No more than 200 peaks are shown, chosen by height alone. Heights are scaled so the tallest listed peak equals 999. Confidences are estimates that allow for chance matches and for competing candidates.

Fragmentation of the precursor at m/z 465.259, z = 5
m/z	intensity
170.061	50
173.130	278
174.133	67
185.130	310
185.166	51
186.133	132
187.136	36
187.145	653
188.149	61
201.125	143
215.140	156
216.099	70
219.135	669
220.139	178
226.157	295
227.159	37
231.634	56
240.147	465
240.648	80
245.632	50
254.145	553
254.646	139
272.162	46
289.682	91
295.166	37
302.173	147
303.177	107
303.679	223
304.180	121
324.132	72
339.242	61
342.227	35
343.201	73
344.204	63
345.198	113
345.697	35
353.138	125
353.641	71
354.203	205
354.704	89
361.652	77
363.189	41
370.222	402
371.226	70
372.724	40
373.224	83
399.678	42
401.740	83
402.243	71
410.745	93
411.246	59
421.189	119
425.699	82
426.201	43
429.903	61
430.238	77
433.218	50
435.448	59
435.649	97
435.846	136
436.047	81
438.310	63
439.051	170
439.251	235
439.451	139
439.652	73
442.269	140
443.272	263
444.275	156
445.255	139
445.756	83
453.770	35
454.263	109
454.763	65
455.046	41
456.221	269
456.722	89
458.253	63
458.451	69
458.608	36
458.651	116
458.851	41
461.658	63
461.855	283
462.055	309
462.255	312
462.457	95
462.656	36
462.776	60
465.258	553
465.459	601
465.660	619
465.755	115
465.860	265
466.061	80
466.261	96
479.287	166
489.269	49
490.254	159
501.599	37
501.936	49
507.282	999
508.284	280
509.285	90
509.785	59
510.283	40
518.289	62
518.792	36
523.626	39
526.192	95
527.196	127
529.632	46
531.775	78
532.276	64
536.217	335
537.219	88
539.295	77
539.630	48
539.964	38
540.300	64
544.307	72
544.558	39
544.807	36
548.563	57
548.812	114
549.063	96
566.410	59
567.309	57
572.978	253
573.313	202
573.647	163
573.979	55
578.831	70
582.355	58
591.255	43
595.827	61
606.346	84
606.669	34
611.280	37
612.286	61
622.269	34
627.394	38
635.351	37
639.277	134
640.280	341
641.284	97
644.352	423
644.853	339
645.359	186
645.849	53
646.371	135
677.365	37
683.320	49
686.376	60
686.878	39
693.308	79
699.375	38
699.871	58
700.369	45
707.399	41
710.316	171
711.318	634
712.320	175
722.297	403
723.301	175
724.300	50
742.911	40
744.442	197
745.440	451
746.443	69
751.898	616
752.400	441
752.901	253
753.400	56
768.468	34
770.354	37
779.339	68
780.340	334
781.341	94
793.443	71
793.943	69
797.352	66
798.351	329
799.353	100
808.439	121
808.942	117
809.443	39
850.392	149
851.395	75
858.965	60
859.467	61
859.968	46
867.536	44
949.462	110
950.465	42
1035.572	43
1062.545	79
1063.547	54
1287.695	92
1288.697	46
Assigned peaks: 245.632 b4-NH3++, 254.145 b4++, 254.646 b4++ isotope, 295.166 b5-NH3++, 302.173 internal-TLS, 303.679 b5++, 304.180 b5++ isotope, 339.242 internal-PKI, 342.227 a3, 345.198 b6-H2O++, 345.697 b6-H2O++ isotope, 353.138 y5-NH3++, 353.641 y5-NH3++ isotope, 354.203 b6++, 354.704 b6++ isotope, 361.652 y5++, 370.222 b3, 371.226 b3 isotope, 401.740 b7-H2O++, 402.243 b7-H2O++ isotope, 410.745 b7++, 411.246 b7++ isotope, 421.189 y3, 425.699 y6++, 426.201 y6++ isotope, 429.903 y10+++, 430.238 y10+++ isotope, 438.310 internal-PKIV, 445.255 b8-H2O++, 445.756 b8-H2O++ isotope, 454.263 b8++, 454.763 b8++ isotope, 458.608 b12+++, 461.658 prec-H2O^5, 461.855 prec-NH3^5, 462.055 prec-NH3^5 isotope, 462.255 prec-NH3^5 2nd isotope, 462.457 prec-NH3^5 3rd isotope, 465.258 prec^5, 465.459 prec^5 isotope, 465.660 prec^5 2nd isotope, 465.860 prec^5 3rd isotope, 479.287 a4, 489.269 b4-H2O, 490.254 b4-NH3, 501.599 y12+++, 501.936 y12+++ isotope, 507.282 b4, 508.284 b4 isotope, 509.285 b4 2nd isotope, 518.289 b9++, 518.792 b9++ isotope, 531.775 y8++, 532.276 y8++ isotope, 536.217 y4, 537.219 y4 isotope, 539.295 y13+++, 539.630 y13+++ isotope, 539.964 y13+++ 2nd isotope, 540.300 y13+++ 3rd isotope, 566.410 internal-PKIVK, 572.978 y14+++, 573.313 y14+++ isotope, 573.647 y14+++ 2nd isotope, 573.979 y14+++ 3rd isotope, 595.827 y9++, 606.346 b5, 635.351 y10-H2O++, 644.352 y10++, 644.853 y10++ isotope, 645.359 y10++ 2nd isotope, 699.375 y11-H2O++, 699.871 y11-NH3++, 700.369 y11-NH3++ isotope, 707.399 b6, 722.297 y5, 723.301 y5 isotope, 724.300 y5 2nd isotope, 751.898 y12++, 752.400 y12++ isotope, 752.901 y12++ 2nd isotope, 753.400 y12++ 3rd isotope, 808.439 y13++, 808.942 y13++ isotope, 809.443 y13++ 2nd isotope, 850.392 y6, 851.395 y6 isotope, 858.965 y14++, 859.467 y14++ isotope, 859.968 y14++ 2nd isotope, 949.462 y7, 950.465 y7 isotope, 1035.572 b9, 1062.545 y8, 1063.547 y8 isotope, 1287.695 y10, 1288.697 y10 isotope
Putative IDs:
1. RVNHVTLSQPKIVKWDRDM, probability 99%
PTMs: none; Chemical formula: C102H168N32O28S; Monoisotopic mass: 2321.2427 Da; Bonds covered: 14 of 18; Source protein: Beta-2-microglobulin (B2M, P61769); Residues the ladder does not order: R1-N3, R17-M19

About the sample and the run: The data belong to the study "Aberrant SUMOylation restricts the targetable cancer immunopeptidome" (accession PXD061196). organism=Homo sapiens. Recorded for this sample: strain: Karpas-1106P; material: cells (cell line); health: primary mediastinal large B-cell lymphoma; extract: HLA class-I bound peptides (W6/32 immunopurification). Undigested sample; no protease applied. The measurements used Q Exactive as the mass spectrometer and HCD for fragmentation.